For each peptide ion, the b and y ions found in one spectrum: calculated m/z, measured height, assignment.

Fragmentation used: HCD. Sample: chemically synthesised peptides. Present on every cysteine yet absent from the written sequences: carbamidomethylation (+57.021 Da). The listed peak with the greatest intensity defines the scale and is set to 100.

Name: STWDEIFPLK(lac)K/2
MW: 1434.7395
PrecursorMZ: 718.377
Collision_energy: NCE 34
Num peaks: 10
147.113 18 y1
189.087 9 b2
347.229 53 y2
460.313 8 y3
557.366 100 y4
704.434 46 y5
817.518 16 y6
946.561 15 y7
976.441 8 b8
1061.588 17 y8

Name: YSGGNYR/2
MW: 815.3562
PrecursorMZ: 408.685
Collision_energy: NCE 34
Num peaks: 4
175.119 21 y1
338.182 11 y2
566.268 71 y5
653.300 100 y6

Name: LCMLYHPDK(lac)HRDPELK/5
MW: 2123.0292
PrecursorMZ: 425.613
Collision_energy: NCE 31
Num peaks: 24
147.113 76 y1
243.650 12 y4++
253.145 1 y6+++
260.197 83 y2
365.537 10 y8+++
379.214 16 y6++
409.688 3 b6++
436.230 53 y10+++
447.743 7 y7++
481.916 42 y11+++
486.292 78 y4
536.271 30 y12+++
547.801 14 y8++
573.965 33 y13+++
601.319 3 y5
605.315 24 y9++
617.645 3 y14+++
653.841 100 y10++
681.310 8 b5
722.371 24 y11++
757.420 1 y6
803.902 18 y12++
1209.622 2 y9
1306.675 1 y10

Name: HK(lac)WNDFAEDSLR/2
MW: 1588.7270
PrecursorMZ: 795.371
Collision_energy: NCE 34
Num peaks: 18
175.119 20 y1
288.203 4 y2
338.182 67 b2
375.235 26 y3
490.262 9 y4
524.262 6 b3
619.305 4 y5
638.305 2 b4
690.342 9 y6
753.331 5 b5
837.410 28 y7
900.400 2 b6
952.437 9 y8
971.437 2 b7
1066.480 33 y9
1215.506 3 b9
1252.559 100 y10
1452.675 31 y11

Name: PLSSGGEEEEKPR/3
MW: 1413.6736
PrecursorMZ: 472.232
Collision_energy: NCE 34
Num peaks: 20
175.119 30 y1
211.144 36 b2
272.172 100 y2
298.176 11 b3
394.201 7 y6++
400.267 45 y3
458.722 5 y7++
487.233 19 y8++
515.744 59 y9++
529.309 58 y4
559.260 49 y10++
602.776 80 y11++
628.294 7 b7
658.352 73 y5
787.394 67 y6
916.437 22 y7
973.458 32 y8
1030.480 63 y9
1117.512 30 y10
1204.544 18 y11